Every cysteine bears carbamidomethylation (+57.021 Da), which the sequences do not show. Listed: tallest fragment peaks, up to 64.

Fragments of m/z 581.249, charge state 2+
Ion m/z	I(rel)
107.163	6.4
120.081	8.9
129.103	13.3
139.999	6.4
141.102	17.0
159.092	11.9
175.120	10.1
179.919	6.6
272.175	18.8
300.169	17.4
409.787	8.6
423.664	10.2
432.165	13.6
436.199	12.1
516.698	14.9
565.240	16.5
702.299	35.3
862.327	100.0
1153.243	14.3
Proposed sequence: LWCHECTR (high)
Modifications: only the fixed ones
Chemical formula: C48H72N16O14S2
Intensity explained: 65%
Bond coverage: 5 of 7
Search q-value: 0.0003
Taxon: Drosophila melanogaster
Residues the ladder does not order: L1-W2, C6-T7
Matched peaks: 175.12 = y1 | 436.20 = y3 | 565.24 = y4 | 702.30 = y5 | 862.33 = y6 | 300.17 = b2 | 272.18 = a2 | 159.09 = imm W

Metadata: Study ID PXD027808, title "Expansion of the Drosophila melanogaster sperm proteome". The sample originates from Drosophila melanogaster. Sperm in LDS buffer with reducing agent, 1D SDS-PAGE, in-gel trypsin digestion; nano C18 EASY-spray column, 120 min acetonitrile gradient; Q Exactive, data-dependent Top 20 MS/MS. The sample: strain: w1118; material: sperm from seminal vesicles; time: 7 days old; medium: cornmeal medium. The peptides come from proteins digested with trypsin. What were the spectra measured on? Q Exactive.